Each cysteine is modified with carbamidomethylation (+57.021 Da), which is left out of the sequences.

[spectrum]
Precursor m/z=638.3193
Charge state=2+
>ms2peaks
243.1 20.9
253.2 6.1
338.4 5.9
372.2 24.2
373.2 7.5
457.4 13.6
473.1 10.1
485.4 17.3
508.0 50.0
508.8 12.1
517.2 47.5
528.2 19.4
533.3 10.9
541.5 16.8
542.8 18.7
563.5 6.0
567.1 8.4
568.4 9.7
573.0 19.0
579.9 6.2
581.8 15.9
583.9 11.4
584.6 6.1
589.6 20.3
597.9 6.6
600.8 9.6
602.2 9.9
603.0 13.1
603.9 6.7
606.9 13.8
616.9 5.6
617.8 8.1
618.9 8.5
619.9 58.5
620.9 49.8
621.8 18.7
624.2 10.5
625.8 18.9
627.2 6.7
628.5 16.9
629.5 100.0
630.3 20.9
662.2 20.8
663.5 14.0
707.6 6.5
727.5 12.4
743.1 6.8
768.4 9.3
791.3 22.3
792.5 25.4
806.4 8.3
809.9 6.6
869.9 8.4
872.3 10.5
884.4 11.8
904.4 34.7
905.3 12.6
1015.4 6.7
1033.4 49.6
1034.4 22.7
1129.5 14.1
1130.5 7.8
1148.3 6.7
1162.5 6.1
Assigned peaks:
p-H2O²⁺ 629.5
y8 1033.4
y8²⁺ 517.2
y7 904.4
b3 372.2
y8 M+1 1034.4
y6 791.3
b2 243.1
y5 662.2
y9²⁺ 581.8
b9 1129.5
y7 M+1 905.3
y4 533.3
b7 872.3
b9 M+1 1130.5
b3 M+1 373.2
y8-H2O 1015.4
y9 1162.5
Call: LEEIEEEKEK (prob. 99%)
Precursor error: -0.1 ppm; Bonds covered: 8 of 9

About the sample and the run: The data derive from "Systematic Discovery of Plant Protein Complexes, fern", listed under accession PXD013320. Species sampled: Ceratopteris richardii. Experimental condition: run type: fraction series; material: frond extract; extract: native extract, size exclusion chromatography. Digest: trypsin. Acquisition instrument: Orbitrap Fusion. Fragment masses are of low resolution, good to about 0.5 m/z.